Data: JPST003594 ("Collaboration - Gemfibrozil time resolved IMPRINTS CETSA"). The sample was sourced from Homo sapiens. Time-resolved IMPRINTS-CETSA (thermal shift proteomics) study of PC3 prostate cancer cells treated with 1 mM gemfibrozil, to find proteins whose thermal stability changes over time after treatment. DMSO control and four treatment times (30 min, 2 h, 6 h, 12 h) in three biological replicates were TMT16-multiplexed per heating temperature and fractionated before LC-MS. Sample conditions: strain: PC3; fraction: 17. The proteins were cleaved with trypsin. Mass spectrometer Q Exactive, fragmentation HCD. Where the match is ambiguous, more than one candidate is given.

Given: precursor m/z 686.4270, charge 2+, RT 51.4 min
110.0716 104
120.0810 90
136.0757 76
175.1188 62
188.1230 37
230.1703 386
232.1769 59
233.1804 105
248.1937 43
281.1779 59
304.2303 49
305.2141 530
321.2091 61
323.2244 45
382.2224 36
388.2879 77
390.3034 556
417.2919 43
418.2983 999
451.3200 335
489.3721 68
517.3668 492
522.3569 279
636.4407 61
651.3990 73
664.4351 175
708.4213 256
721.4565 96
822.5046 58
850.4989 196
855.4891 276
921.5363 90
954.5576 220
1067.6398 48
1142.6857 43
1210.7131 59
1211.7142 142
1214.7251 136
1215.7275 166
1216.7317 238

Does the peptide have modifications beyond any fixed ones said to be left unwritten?
Yes. Modification entry: a TMTpro tag on the N-terminus and a TMTpro tag on K7.

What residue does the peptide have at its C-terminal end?
Residue: lysine (K).

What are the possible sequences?
[TMTpro]-IVFGEAK[TMTpro] (confidence 99%)

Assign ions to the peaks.
imm F = 120.0810, cleaved tag = 305.2141, a1 = 390.3034, b1 = 418.2983, y1 = 451.3200, a2 = 489.3721, b2 = 517.3668, y2 = 522.3569, a3 = 636.4407, y3 = 651.3990, b3 = 664.4351, y4 = 708.4213, b4 = 721.4565, a5 = 822.5046, b5 = 850.4989, y5 = 855.4891, b6 = 921.5363, y6 = 954.5576

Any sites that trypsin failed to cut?
No.

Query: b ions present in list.
b1, b2, b3, b4, b5 and b6.

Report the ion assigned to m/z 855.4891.
m/z 855.4891 represents y5, namely the last 5 residues (FGEAK), charge 1+.